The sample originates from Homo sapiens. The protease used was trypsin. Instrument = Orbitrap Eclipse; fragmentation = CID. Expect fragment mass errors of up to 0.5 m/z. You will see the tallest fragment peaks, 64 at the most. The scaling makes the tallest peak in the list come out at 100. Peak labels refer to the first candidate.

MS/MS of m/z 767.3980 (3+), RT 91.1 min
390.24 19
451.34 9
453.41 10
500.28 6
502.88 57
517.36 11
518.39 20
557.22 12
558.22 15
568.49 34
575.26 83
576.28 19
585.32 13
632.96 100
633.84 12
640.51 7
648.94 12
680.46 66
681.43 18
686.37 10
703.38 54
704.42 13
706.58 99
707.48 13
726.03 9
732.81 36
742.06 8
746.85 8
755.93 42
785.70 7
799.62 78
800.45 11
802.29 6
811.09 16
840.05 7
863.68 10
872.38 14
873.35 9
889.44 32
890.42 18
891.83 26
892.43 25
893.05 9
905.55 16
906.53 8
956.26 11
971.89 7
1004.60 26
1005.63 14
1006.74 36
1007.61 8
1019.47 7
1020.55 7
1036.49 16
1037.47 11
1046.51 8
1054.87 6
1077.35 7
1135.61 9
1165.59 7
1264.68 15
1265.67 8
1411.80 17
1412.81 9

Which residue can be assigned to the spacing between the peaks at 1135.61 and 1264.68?
Between the peaks lies a gap of 129.07, matching glutamate (E), for which the residue mass is 129.04.

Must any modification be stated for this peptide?
The answer is yes: a TMTpro tag on the N-terminus.

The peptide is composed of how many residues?
Its length is 16 residues.

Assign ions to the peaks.
y(3) 390.24; y(4) 518.39; y(5) 575.26; y(6) 703.38; y(7) 889.44; y(8) 1036.49; y(9) 1165.59; y(10)^2 648.94; y(13)^2 811.09; y(14)^2 892.43; b(2) 517.36; b(3) 680.46; b(5) 905.55; b(5)^2 453.41; b(6) 1004.60; b(6)^2 502.88; b(7) 1135.61; b(7)^2 568.49; b(8) 1264.68; b(8)^2 632.96; b(9) 1411.80; b(9)^2 706.58; b(10)^2 799.62; b(11)^2 863.68; b(13)^2 956.26; b(14)^2 1006.74; y(4)-H2O 500.28; y(5)-H2O 557.22; y(6)-NH3 686.37; y(7)-NH3 872.38; y(8)-NH3 1019.47; y(5)+i 576.28; b(3)+i 681.43; y(6)+i 704.42; y(7)-NH3+i 873.35; y(7)+i 890.42; b(5)+i 906.53; b(6)+i 1005.63; y(8)+i 1037.47; b(8)+i 1265.67; b(9)+i 1412.81

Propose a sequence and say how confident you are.
[+304.2071]-VLYPQVMEFWQGQTNR
Match probability: 99%

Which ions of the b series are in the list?
b2, b3, b5, b6, b7, b8, b9, b10, b11, b13 and b14.